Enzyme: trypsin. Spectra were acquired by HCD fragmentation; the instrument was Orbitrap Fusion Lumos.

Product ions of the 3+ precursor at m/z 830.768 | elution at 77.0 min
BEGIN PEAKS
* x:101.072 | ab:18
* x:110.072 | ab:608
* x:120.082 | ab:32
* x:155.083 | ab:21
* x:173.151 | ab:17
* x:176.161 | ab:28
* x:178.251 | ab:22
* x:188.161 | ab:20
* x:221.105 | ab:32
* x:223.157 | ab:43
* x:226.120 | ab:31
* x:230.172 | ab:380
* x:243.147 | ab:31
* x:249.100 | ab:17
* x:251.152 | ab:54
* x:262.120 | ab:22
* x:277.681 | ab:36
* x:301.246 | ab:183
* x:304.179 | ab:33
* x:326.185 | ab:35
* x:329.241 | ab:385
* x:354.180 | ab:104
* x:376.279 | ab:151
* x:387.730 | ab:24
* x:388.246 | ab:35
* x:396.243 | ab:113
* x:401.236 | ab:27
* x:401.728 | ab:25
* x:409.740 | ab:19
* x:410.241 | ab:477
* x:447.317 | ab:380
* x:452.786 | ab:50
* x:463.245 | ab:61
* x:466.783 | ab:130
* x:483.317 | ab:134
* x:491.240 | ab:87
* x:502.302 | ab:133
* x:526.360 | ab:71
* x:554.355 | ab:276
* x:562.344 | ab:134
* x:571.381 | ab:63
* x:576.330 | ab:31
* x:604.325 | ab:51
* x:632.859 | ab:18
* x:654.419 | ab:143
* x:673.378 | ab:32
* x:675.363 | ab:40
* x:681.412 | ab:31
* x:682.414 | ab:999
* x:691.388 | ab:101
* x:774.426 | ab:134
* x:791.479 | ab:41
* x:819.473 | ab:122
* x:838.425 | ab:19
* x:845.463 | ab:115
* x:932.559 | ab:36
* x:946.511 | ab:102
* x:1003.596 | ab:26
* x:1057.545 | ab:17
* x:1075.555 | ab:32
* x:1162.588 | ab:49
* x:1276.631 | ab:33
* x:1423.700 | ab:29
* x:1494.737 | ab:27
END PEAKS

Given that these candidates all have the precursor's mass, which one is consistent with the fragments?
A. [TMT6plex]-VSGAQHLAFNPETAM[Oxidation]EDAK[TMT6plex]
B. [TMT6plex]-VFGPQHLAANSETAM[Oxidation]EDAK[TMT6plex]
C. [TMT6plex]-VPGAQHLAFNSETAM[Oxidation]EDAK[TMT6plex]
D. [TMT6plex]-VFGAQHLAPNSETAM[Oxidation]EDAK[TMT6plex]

C, that is, [TMT6plex]-VPGAQHLAFNSETAM[Oxidation]EDAK[TMT6plex]. The number of matched b and y ions is 6 for A, 7 for B, 16 for C and 7 for D.

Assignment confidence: 0.99
Fragment assignments: 376.279: y(1); 447.317: y(2); 562.344: y(3); 691.388: y(4); 838.425: y(5); 329.241: b(1); 483.317: b(3); 554.355: b(4); 682.414: b(5); 819.473: b(6); 410.241: b(6) 2+; 932.559: b(7); 466.783: b(7) 2+; 1003.596: b(8); 502.302: b(8) 2+; 632.859: b(10) 2+; 673.378: y(4)-H2O; 774.426: y(5)-CH4SO; 845.463: y(6)-CH4SO; 946.511: y(7)-CH4SO; 1075.555: y(8)-CH4SO; 1162.588: y(9)-CH4SO; 1276.631: y(10)-CH4SO; 1423.700: y(11)-CH4SO; 1494.737: y(12)-CH4SO; 401.236: b(6)-H2O 2+; 401.728: b(6)-NH3 2+; 301.246: a(1); 526.360: a(4); 654.419: a(5); 791.479: a(6); 155.083: int(PG); 223.157: int(HL-CO); 226.120: int(PGA); 251.152: int(HL); 262.120: int(FN); 354.180: int(PGAQ); 491.240: int(PGAQH); 604.325: int(PGAQHL); 101.072: imm Q; 110.072: imm H; 120.082: imm F; 230.172: intact tag